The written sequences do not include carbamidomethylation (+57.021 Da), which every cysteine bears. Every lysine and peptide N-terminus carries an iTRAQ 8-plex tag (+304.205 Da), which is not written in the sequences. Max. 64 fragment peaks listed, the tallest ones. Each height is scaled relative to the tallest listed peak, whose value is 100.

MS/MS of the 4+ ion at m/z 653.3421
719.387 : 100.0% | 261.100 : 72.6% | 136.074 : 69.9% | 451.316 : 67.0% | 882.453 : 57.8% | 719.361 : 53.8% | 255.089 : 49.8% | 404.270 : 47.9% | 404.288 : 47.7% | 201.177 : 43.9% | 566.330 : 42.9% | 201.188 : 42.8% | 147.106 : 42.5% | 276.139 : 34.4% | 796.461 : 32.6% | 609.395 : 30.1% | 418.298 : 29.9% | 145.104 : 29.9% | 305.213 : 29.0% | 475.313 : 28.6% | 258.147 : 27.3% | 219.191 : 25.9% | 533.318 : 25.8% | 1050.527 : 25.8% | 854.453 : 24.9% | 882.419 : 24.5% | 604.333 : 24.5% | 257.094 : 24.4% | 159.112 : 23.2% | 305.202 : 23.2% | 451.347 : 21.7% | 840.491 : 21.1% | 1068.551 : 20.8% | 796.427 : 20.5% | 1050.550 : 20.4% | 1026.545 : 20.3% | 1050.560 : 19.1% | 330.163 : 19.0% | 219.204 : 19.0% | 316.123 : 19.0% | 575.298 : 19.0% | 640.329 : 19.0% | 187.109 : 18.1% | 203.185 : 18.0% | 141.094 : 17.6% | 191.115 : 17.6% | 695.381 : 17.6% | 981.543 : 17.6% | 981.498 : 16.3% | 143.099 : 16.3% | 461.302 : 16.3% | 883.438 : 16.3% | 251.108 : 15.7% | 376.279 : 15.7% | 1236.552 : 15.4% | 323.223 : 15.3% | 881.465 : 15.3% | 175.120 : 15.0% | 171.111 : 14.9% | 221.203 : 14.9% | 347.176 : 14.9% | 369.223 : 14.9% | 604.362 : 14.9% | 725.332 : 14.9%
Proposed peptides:
  VAEDYVSVAAFQVMTEDK, 0.99
Mods: only the fixed ones; Molecular formula: C102[13C]14H184N26[15N]2O37S; Error: -4.4 ppm; Matched intensity: 31%; Bond coverage: 10 of 17; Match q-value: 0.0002
Annotation: 136.074: Y immonium | 305.213: tag ion | 376.279: a1 | 404.288: b1 | 451.316: y1 | 475.313: b2 | 604.362: b3 | 695.381: y3 | 719.387: b4 | 796.427: y4 | 854.453: a5 | 882.453: b5 | 1026.545: y6 | 1050.550: b7-H2O | 1068.551: b7

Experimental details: The sample analysed here came from Felis catus. The sample: time: 7 days post-infection. Cleaved with trypsin. The spectra were recorded on TripleTOF 5600.